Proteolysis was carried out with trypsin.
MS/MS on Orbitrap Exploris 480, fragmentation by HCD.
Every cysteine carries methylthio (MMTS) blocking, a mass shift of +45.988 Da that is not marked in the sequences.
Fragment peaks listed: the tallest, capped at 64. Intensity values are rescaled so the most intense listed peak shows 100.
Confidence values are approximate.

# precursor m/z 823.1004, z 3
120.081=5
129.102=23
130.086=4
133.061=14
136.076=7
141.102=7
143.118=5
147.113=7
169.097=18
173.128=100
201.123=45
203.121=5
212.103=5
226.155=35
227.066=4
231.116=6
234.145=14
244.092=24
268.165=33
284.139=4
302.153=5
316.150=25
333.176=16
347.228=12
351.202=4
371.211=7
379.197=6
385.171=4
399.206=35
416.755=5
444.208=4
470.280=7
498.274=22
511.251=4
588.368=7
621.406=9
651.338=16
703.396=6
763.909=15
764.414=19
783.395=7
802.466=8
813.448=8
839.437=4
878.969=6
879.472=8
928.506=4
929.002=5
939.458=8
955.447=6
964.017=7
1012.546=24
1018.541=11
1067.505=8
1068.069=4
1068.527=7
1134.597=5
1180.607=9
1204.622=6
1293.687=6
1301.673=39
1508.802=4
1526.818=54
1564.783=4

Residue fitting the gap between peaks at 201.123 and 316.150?
A residue mass of 115.027, that of aspartate (D), matches the observed gap of 115.027.

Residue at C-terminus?
That is lysine (K).

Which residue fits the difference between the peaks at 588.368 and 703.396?
The difference is 115.028, which corresponds to aspartate (D), residue mass 115.027.

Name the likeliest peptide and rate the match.
SLDQPAVMVPKPWSEVDQILSK
Match probability: 99%

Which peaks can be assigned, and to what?
y1 147.11
y2 234.15
y3 347.23
y5 588.37
y6 703.40
y7 802.47
y9 1018.54
y10 1204.62
y11 1301.67
y11++ 651.34
y13 1526.82
y13++ 763.91
y14++ 813.45
y15++ 878.97
y16++ 928.51
y17++ 964.02
y18++ 1012.55
b2 201.12
b3 316.15
b4 444.21
y1-H2O 129.10
y1-NH3 130.09
y13-H2O 1508.80
y19-NH3++ 1068.07
a2 173.13
int(PA-CO) 141.10
int(PA) 169.10
int(VM-CO) 203.12
int(PK) 226.16
int(VM) 231.12
int(DQ) 244.09
int(PAV) 268.17
int(PW) 284.14
int(AVM) 302.15
int(PAVM) 399.21
int(PAVMV) 498.27
y13++ M+1 764.41
y15++ M+1 879.47
y16++ M+1 929.00